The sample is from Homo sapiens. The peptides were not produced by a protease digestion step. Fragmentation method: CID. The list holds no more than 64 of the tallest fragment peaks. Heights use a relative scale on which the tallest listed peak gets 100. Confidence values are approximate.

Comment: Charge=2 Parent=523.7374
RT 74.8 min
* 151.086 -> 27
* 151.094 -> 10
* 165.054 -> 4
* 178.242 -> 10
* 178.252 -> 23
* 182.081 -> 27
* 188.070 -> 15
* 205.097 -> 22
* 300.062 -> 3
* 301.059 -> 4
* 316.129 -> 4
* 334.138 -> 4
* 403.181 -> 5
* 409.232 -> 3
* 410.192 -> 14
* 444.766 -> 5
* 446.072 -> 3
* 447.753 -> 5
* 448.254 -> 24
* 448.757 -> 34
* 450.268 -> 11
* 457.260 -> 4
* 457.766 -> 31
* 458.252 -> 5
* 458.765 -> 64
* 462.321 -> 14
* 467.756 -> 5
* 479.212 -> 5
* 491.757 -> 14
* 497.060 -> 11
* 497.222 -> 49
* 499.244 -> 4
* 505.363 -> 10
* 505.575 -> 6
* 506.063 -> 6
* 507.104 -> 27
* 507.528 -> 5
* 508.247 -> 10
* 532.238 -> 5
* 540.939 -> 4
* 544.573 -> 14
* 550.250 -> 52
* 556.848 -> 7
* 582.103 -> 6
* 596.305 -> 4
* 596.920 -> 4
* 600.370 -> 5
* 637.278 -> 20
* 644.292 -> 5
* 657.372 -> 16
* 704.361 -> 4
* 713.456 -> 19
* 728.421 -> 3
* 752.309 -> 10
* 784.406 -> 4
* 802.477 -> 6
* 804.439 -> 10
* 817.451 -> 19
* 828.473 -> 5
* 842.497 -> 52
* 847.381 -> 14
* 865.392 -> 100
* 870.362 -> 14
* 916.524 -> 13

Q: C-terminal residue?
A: Y, that is, tyrosine.

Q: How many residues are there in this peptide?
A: Length: 9 residues.

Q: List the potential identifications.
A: LSDSFSDLY
Confidence in the match: very strong, 99%
Lower-ranked matches: none found

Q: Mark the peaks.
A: 182.081 = y1, 403.181 = b4, 410.192 = y3, 479.212 = y4-H2O, 497.222 = y4, 532.238 = b5-H2O, 550.250 = b5, 637.278 = b6, 644.292 = y5, 752.309 = b7, 847.381 = b8-H2O, 865.392 = b8
Probably co-isolated: KTLSGLLEW, charge 2, m/z 523.80; its peaks: 205.097 = y1, 334.138 = y2, 600.370 = b6, 704.361 = y6, 713.456 = b7, 842.497 = b8